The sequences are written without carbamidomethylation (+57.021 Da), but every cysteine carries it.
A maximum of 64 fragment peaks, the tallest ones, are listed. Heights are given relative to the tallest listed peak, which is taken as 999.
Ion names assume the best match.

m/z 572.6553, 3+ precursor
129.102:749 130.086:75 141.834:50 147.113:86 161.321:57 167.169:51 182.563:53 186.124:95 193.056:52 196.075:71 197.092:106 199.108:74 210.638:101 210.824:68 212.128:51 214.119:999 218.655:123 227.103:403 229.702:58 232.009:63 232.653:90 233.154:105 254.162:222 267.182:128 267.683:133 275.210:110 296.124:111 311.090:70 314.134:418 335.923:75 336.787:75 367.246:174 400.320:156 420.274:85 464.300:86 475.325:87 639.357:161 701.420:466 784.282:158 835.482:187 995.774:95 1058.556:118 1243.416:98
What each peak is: 147.113 [y1 +K] | 275.210 [y2 +K] | 475.325 [y4 +SL] | 701.420 [y6 +PE] | 1058.556 [y9 +PEM] | 367.246 [b3 +LPR] | 464.300 [b4 +P] | 232.653 [b4(2+)] | 129.102 [y1-18] | 130.086 [y1-17]
Plausible peptides: {"LPRPPPPEMPESLKK": "99%"}
PTMs: none; Chemical formula: C78H130N20O21S; Theoretical neutral mass: 1714.9440 Da; Explained intensity: 30%; Bond coverage: 7 of 14; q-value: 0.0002; From protein: Solute carrier family 25 member 3 (Slc25a3, Q8VEM8); Residues: 337-351; Neutral mass: 1714.944 Da; Residues the ladder does not order: L1-R3, P7-M9, P10-E11, S12-L13

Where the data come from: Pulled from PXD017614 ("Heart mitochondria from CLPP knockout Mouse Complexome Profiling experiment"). Species: Mus musculus. Experimental condition: material: heart mitochondria; extract: digitonin, BN-PAGE gel slices. The proteins were cleaved with trypsin. Which instrument? Q Exactive. The peak lists were processed by MaxQuant, which moves fragments of known charge to their 1+ m/z.